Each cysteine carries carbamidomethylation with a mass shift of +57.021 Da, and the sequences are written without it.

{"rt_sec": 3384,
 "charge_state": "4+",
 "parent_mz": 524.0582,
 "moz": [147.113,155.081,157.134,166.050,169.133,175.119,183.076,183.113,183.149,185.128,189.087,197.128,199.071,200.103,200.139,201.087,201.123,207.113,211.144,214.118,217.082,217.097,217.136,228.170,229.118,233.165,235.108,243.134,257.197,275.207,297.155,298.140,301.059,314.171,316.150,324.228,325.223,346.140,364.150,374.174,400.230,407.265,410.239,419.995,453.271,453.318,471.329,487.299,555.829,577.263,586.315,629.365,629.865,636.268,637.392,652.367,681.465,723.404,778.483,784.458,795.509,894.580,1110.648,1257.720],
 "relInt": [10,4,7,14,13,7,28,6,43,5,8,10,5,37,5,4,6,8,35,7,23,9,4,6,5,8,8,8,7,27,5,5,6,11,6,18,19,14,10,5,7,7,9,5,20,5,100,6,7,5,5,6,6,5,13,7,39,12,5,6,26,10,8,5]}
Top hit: AQPLIEALFSEVNPIPVKK
Match confidence: firm, 99%
PTMs: none
Formula: C98H161N23O27
Matched intensity: 88%
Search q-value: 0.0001
Protein match: 4-hydroxy-tetrahydrodipicolinate synthase (dapA, C7GAJ1)
Residues: 239-257
Organism: Roseburia intestinalis
Neutral mass: 2092.204 Da
Order taken from the database: A1-Q2, I5-E6, S10-E11, P14-I15, P16-V17
Fragment matches:
mz,ion
147.113,y1
157.134,internal AL-CO
169.133,internal PV-CO
183.076,b2-NH3
183.149,internal PL-CO
185.128,internal AL
189.087,internal SE-CO
197.128,internal PV
199.071,internal SE-H2O
200.103,b2
201.087,internal EA
201.123,internal EV-CO
207.113,internal FS-CO
211.144,internal PL
214.118,internal VN
217.082,internal SE
217.097,internal FS-H2O
228.170,internal VK
229.118,internal EV
235.108,internal FS
243.134,internal IE
257.197,y2-H2O
275.207,y2
297.155,b3
298.140,internal SEV-H2O
314.171,internal IEA
316.150,internal SEV
324.228,internal PLI
325.223,internal PVK
346.140,internal FSE-H2O
364.150,internal FSE
407.265,internal PIPV
410.239,b4
453.271,internal PLIE
453.318,y4-H2O
471.329,y4
555.829,y10++
629.365,y11++
629.865,y11++ M+1
637.392,internal PLIEAL
652.367,b6
681.465,y6
723.404,b7
778.483,y7-NH3
795.509,y7
894.580,y8
1110.648,y10
1257.720,y11

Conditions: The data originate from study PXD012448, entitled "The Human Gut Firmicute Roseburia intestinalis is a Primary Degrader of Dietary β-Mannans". The analysed material came from Roseburia intestinalis L1-82. Conditions of this sample: strain: L1-82; genome: PRJNA30005; medium: YCFA with 0.5% glucose; time: mid-exponential phase. The protease used was trypsin. Setup: Q Exactive, HCD.